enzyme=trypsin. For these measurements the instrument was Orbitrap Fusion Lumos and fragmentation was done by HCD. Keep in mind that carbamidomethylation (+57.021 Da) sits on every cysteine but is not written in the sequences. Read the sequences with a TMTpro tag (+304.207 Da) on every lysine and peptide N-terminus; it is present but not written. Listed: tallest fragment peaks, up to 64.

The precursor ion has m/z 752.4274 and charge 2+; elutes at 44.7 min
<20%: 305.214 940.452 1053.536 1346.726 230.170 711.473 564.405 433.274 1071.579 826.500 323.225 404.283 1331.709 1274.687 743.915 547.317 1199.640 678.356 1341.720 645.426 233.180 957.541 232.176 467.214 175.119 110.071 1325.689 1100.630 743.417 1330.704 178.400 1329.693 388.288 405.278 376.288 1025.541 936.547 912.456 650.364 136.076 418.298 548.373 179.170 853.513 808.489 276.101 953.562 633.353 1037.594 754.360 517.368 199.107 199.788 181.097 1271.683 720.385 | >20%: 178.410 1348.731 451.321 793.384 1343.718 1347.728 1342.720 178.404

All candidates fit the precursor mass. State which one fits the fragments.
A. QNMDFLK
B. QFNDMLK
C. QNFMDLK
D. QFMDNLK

A
Compare the matched b and y ions: 12 for A, 6 for B, 8 for C and 6 for D.

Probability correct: 0.99
Fragment annotation: intact tag = 305.21, a1 = 405.28, b1 = 433.27, y1 = 451.32, b2 = 547.32, y2 = 564.41, a3 = 650.36, b3 = 678.36, y3 = 711.47, precursor-H2O++ = 743.42, precursor-NH3++ = 743.92, b4 = 793.38, y4-H2O = 808.49, y4 = 826.50, a5 = 912.46, b5 = 940.45, y5 = 957.54, a6 = 1025.54, b6 = 1053.54, y6 = 1071.58